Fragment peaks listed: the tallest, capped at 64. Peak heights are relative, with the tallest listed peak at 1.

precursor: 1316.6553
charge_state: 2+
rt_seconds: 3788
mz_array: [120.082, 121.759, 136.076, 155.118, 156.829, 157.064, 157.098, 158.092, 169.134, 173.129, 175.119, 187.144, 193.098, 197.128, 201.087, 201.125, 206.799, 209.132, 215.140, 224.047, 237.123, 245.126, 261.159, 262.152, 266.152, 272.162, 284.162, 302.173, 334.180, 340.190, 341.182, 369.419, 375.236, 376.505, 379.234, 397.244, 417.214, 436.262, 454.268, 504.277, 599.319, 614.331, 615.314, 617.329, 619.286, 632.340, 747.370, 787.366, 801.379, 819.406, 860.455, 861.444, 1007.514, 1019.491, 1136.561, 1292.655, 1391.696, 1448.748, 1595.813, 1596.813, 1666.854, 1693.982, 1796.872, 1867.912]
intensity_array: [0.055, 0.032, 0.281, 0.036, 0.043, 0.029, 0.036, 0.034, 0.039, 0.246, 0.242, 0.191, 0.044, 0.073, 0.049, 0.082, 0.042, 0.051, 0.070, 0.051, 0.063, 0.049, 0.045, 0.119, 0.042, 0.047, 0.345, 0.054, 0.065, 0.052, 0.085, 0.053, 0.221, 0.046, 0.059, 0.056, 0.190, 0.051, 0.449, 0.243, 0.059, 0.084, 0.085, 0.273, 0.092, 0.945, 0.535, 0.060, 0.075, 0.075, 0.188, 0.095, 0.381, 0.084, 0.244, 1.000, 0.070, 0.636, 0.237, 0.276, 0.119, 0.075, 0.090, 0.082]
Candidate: SLTLGYMAEAFGVGVEFIDQELSR (99%)
Modifications: none; Elemental formula: C118H182N28O38S; Calculated mass: 2631.2891 Da; Share of listed intensity explained: 83%; Cleavages seen: 15 of 23; Source protein: 26S proteasome non-ATPase regulatory subunit 6 (PSMD6, Q15008); Protein's organism: Homo sapiens; Observed mass: 2631.296 Da; Order not shown by the fragments: S1-L2, L4-E9, G12-V13, G14-V15
Peak identities: y11 = 1292.655, y5 = 632.340, y13 = 1448.748, y6 = 747.370, b5-H2O = 454.268, y8 = 1007.514, b3-H2O = 284.162, imm. Y = 136.076, y14 13C = 1596.813, b6-H2O = 617.329, a2 = 173.129, y9 = 1136.561, y4 = 504.277, y1 = 175.119, y14 = 1595.813, y3 = 375.236, int LT-CO = 187.144, y7 = 860.455, y15 = 1666.854, y2 = 262.152, y5-NH3 = 615.314, b10-H2O = 1019.491, y5-H2O = 614.331, b2 = 201.125, b8-H2O = 819.406, int LT-H2O = 197.128, int LT = 215.140, int LGY = 334.180, b4-H2O = 397.244, imm. F = 120.082, b3 = 302.173, int AE = 201.087, y2-NH3 = 245.126, int TLG = 272.162, int FI = 261.159, int GV = 157.098, y1-NH3 = 158.092

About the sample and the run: Species of origin: Homo sapiens. Digestion was done with trypsin. How were the ions fragmented? By HCD.